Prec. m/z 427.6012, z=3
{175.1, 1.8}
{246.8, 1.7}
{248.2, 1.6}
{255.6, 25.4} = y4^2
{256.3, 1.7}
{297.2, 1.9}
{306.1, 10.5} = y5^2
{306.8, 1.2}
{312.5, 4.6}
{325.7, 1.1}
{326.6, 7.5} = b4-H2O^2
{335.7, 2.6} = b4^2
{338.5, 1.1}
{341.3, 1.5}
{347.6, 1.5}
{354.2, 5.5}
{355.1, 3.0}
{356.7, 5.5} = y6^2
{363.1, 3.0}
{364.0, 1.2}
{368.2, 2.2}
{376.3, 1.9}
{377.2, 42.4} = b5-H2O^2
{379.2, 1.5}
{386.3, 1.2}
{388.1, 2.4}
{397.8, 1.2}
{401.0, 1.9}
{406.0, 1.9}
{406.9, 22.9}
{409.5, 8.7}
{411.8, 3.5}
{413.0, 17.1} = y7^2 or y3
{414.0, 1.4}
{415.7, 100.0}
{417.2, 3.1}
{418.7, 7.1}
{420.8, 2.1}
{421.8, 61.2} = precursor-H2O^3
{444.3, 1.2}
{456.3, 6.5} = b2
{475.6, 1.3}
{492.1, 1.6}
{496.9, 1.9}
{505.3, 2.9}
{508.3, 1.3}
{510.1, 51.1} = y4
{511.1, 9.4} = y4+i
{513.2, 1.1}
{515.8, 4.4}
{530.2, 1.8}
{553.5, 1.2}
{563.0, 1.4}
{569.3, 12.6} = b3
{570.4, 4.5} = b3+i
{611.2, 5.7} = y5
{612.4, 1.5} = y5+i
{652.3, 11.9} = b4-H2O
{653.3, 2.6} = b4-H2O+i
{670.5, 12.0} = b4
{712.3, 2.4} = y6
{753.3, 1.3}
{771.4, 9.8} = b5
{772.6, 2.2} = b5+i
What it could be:
  (tmt)-LLLTTPTHR - 0.99
PTMs: a TMT 6/10/11-plex tag on the N-terminus | Elemental formula: C55[13C]4H102N15[15N]O15 | Calculated monoisotopic mass: 1279.7815 Da | Precursor mass error: +0.2 ppm | Bonds covered: 4 of 8 | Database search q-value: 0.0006 | Measured neutral mass: 1279.782 Da

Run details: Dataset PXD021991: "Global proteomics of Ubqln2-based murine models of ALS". Species listed for the study: Homo sapiens and Mus musculus. Recorded for this sample: material: hippocampus; tmt channels: Ubqln2 knockout and wild type littermates mixed; method: TMT10-plex SPS-MS3, Orbitrap Fusion; fraction: 10. Enzymatic digestion was performed using trypsin. MS/MS fragmentation: CID. Fragment tolerance: 0.5 m/z.